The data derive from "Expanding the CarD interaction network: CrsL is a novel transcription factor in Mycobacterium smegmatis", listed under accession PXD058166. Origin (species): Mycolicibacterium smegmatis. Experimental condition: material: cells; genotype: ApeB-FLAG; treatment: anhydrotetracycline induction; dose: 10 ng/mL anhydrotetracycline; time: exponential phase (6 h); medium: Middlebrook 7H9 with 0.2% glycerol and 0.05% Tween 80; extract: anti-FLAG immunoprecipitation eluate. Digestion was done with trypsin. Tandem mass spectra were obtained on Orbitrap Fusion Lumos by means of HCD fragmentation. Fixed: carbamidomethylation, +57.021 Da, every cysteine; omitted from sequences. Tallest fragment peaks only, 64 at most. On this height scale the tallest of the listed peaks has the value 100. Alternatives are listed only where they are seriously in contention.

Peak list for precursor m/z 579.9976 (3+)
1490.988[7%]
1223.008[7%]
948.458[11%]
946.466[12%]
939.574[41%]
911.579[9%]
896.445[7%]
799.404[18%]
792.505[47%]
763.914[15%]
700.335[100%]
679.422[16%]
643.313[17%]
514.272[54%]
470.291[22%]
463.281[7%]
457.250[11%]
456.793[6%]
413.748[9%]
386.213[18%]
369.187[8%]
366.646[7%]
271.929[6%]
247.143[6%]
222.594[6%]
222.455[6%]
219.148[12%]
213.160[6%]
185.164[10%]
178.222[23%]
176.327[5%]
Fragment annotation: {"386.213": "y_3 +PNR", "457.250": "y_4 +A", "514.272": "y_5 +G", "643.313": "y_6 +E", "700.335": "y_7 +G", "799.404": "y_8 +V", "946.466": "y_9 +F", "213.160": "b_2 +VI", "679.422": "b_7", "792.505": "b_8 +I", "939.574": "b_9 +F", "470.291": "b_9²⁺", "369.187": "y_3-NH3", "185.164": "a_2", "911.579": "a_9", "219.148": "int(FV-CO)", "247.143": "int(FV)"}
Possible identities:
#1 VIGRPGVIFVGEGAPNR - 0.99
Elemental formula: C78H128N24O21
Bond coverage: 9 of 16
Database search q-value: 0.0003
Protein match: Conserved transmembrane protein (MSMEI_4186, I7FPJ5)
Residues: 140-156
Measured neutral mass: 1736.971 Da
Order not fixed by the main ion series: V1-I2, G3-V7, P15-R17